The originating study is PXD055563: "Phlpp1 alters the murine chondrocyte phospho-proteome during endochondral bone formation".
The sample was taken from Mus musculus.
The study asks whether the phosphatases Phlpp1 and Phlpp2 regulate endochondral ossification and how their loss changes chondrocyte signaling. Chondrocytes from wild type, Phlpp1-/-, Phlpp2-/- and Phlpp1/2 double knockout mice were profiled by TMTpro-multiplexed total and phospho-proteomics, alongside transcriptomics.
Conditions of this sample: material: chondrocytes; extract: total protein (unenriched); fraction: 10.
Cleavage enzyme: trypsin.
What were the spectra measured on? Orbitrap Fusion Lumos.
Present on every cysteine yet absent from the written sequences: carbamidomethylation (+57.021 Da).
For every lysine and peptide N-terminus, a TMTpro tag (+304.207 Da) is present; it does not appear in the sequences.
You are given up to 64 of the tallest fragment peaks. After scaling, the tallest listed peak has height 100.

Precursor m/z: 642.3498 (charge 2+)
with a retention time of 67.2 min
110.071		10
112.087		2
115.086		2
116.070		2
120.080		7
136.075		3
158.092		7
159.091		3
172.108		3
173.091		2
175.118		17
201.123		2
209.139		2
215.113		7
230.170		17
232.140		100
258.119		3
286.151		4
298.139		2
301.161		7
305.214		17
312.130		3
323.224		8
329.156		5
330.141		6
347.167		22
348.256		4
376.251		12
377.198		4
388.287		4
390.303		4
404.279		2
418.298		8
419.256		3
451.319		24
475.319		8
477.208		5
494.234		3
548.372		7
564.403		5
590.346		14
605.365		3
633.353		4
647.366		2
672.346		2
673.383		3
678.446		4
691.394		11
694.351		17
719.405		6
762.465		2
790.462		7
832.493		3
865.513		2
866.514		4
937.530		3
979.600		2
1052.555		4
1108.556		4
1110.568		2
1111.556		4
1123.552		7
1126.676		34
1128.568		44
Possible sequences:
1. AVDTVFN[+0.9840]GR (0.99)
Modifications: deamidation on N7
Chemical formula: C50[13C]7H91N13[15N]2O18
Monoisotopic mass: 1282.6842 Da
Error: +0.7 ppm
Matched intensity: 52%
Backbone bonds with an ion: 8 of 8
From protein: EMILIN-1 (Emilin1, Q99K41)
Taxon: Mus musculus
Ions assigned: 232.140 y2, 347.167 y3, 694.351 y6, 305.214 cleaved tag, 175.118 y1, 590.346 b3, 376.251 b1, 691.394 b4, 475.319 b2, 120.080 immonium F, 215.113 y2-NH3, 790.462 b5, 158.092 y1-NH3, 330.141 y3-NH3, 477.208 y4-NH3, 329.156 y3-H2O, 1052.555 b7, 348.256 a1, 494.234 y4, 673.383 b4-H2O, 937.530 b6, 762.465 a5, 112.087 immonium R-NH3, 201.123 int(TV)